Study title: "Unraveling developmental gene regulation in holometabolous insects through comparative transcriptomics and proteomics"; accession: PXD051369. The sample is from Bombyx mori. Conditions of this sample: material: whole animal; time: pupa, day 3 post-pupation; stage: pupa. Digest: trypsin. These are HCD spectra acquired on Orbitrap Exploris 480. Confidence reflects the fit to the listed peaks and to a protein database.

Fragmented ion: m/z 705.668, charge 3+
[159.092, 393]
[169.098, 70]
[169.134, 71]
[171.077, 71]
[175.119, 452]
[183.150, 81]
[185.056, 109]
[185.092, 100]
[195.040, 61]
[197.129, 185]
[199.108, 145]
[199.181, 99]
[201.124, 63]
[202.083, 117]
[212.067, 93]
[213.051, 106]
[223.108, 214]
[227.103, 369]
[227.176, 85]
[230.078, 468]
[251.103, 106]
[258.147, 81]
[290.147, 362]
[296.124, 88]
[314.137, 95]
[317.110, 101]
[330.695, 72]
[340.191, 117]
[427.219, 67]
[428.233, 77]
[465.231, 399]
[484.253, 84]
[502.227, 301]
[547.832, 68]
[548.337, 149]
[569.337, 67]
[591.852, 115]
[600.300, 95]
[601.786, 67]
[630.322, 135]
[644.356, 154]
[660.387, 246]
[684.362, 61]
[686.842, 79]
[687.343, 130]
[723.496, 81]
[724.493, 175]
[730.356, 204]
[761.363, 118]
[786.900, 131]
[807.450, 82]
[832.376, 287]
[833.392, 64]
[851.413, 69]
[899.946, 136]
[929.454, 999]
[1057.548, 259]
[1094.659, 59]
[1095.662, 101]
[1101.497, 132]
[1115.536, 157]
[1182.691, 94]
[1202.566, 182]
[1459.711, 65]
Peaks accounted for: {"y1": 175.119, "y2": 290.147, "y4": 502.227, "y5": 630.322, "y6": 761.363, "y8": 929.454, "y8(2+)": 465.231, "y9": 1115.536, "y10": 1202.566, "y10(2+)": 601.786, "y12(2+)": 686.842, "y13": 1459.711, "y13(2+)": 730.356, "y14(2+)": 786.900, "y15(2+)": 851.413, "y16(2+)": 899.946, "y16(3+)": 600.300, "b2": 230.078, "b3": 317.110, "b2-H2O": 212.067, "b2-NH3": 213.051, "a2": 202.083, "PA internal": 169.098, "SP internal": 185.092, "PE-CO internal": 199.108, "LS internal": 201.124, "PE internal": 227.103, "LSG internal": 258.147, "SPE-H2O internal": 296.124, "SPE internal": 314.137, "SPEL internal": 427.219, "PAMK internal": 428.233, "LSWP internal": 484.253, "immonium W": 159.092, "y12(2+)+i": 687.343}
Candidate: DNSPELSGLSWPAMKPDDR
Confidence: confident
PTMs: none
Monoisotopic mass: 2113.9739 Da
Share of listed intensity explained: 66%
Neutral mass: 2113.982 Da
Order not shown by the fragments: D1-N2, G8-L9, P12-A13, P16-D17